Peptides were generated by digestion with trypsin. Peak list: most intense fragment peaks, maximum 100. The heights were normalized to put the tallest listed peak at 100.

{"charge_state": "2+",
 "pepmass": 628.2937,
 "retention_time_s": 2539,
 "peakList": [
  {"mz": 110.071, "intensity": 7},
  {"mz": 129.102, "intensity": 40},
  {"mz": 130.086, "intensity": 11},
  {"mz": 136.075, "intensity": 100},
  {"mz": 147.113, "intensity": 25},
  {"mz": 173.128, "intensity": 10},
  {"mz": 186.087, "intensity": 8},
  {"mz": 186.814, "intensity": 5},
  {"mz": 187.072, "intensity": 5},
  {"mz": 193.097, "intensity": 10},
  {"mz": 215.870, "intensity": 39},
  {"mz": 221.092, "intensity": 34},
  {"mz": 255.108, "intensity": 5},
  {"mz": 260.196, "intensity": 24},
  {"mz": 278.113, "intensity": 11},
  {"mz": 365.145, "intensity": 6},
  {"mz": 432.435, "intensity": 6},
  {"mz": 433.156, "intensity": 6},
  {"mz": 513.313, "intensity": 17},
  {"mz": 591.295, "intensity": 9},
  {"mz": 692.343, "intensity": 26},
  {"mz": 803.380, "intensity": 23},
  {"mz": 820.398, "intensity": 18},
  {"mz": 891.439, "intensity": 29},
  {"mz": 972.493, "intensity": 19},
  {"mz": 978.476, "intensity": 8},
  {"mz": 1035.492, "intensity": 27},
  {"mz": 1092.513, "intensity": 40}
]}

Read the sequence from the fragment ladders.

The precursor appears at m/z 628.2937 with charge 2+; its neutral mass is 1254.573 Da.

y series (read from the C-terminus; start 19.018, water plus a proton):
y1 147.113: +128.095 = K
y2 260.196: +113.083 = L/I
y? 591.295: +331.099 = an unresolved gap
y? 692.343: +101.048 = T
y? 820.398: +128.055 = Q
y? 891.439: +71.041 = A
y? 978.476: +87.037 = S
y? 1035.492: +57.016 = G
y? 1092.513: +57.021 = G
From the last y ion up to MH+: 163.07 = Y

b ladder from the N-terminus, baseline proton = 1.007:
b2 221.092: +220.085 = possibly G + Y (order not shown)
b3 278.113: +57.021 = G
b4 365.145: +87.032 = S

Putting the steps together: YGGSAQT<gap 331.099>LK. This is not a full sequence. L = Leu or Ile.

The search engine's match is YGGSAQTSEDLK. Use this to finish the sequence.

Gap 331.099 -> SED (331.102)
The whole peptide comes to 1254.573 Da, against 1254.573 measured.

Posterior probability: 0.99
Fragment annotation: 136.075 is immonium Y; 129.102 is y1-H2O; 1092.513 is y11; 221.092 is b2; 891.439 is y8; 1035.492 is y10; 692.343 is y6; 147.113 is y1; 260.196 is y2; 803.380 is y7-NH3; 820.398 is y7; 130.086 is y1-NH3; 278.113 is b3; 193.097 is a2; 591.295 is y5; 978.476 is y9; 365.145 is b4; 433.156 is internal TSED